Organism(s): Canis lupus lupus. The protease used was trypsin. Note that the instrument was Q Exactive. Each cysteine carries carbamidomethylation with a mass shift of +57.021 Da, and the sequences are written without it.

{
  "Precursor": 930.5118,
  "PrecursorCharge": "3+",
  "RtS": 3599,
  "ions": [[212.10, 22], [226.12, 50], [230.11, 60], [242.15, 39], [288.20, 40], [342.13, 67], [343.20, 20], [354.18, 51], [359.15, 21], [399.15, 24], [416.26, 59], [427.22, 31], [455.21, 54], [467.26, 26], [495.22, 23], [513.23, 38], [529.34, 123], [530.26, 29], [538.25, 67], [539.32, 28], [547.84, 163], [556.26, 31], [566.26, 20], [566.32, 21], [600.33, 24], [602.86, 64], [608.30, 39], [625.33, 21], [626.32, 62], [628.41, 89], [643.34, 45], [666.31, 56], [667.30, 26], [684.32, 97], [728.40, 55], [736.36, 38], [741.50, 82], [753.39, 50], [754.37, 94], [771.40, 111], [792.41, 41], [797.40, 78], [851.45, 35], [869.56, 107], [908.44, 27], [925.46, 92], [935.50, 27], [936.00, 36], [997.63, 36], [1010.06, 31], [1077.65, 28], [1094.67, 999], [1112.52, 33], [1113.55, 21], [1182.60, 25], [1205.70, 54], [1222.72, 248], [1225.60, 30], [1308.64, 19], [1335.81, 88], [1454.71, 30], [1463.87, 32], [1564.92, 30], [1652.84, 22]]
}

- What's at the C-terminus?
  Arginine, R.

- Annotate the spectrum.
  212.10 is b3-H2O, 226.12 is int(QP), 230.11 is b3, 242.15 is int(LQ), 288.20 is y2, 342.13 is int(PED), 343.20 is int(ITQ), 354.18 is int(QPQ), 359.15 is b4, 416.26 is y3, 455.21 is int(PEDI), 467.26 is int(QIQP), 513.23 is b5-NH3, 529.34 is y4, 530.26 is b5, 539.32 is y9-NH3++, 547.84 is y9++, 556.26 is int(PEDIT), 625.33 is b6-H2O, 626.32 is b6-NH3, 628.41 is y5, 643.34 is b6, 684.32 is int(PEDITQ), 741.50 is y6, 753.39 is b7-H2O, 754.37 is b7-NH3, 771.40 is b7, 869.56 is y7, 1010.06 is y17++, 1077.65 is y9-NH3, 1094.67 is y9, 1112.52 is b10, 1205.70 is y10-NH3, 1222.72 is y10, 1225.60 is b11, 1308.64 is b12-H2O, 1335.81 is y11, 1454.71 is b13, 1463.87 is y12, 1564.92 is y13

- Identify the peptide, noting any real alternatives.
  GTAEK[Carbamyl]LQPEDITQIQPQQLVLQLR, probability 0.90

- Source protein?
  Integrin beta (ITGB1, A0A8C0N387), residues 101 to 124.